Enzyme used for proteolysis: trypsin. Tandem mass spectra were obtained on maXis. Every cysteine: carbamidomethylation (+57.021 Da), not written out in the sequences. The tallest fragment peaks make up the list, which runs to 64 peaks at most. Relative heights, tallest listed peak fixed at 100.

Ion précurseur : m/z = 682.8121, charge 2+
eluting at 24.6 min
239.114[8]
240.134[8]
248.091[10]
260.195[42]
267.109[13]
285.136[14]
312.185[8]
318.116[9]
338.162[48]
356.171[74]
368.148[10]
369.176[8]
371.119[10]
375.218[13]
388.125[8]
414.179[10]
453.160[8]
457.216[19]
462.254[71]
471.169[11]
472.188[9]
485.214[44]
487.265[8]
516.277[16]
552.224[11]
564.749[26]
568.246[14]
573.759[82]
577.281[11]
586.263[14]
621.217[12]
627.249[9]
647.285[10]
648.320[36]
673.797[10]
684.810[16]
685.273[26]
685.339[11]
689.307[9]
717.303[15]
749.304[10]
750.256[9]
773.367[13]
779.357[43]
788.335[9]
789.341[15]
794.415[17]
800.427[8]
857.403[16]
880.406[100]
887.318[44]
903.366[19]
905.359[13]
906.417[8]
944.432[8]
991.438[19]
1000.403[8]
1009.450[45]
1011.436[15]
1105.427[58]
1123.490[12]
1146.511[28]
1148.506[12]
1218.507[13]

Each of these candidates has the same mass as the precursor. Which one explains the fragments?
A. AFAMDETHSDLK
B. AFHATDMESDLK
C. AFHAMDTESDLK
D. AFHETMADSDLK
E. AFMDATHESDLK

Answer: D
Ion types: b and y; matched: 10 for A, 11 for B, 11 for C, 19 for D and 9 for E.

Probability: 99%
Peak labels:
260.20 y2
375.22 y3
462.25 y4
577.28 y5
648.32 y6
779.36 y7
880.41 y8
1009.45 y9
1146.51 y10
573.76 y10++
647.29 y11++
356.17 b3
485.21 b4
586.26 b5
717.30 b6
788.34 b7
903.37 b8
1105.43 b10
1218.51 b11
991.44 y9-H2O
564.75 y10-H2O++
338.16 b3-H2O
568.25 b5-H2O
457.22 a4
689.31 a6
673.80 p-H2O++
239.11 HE-CO internal
267.11 HE internal
285.14 FH internal
414.18 FHE internal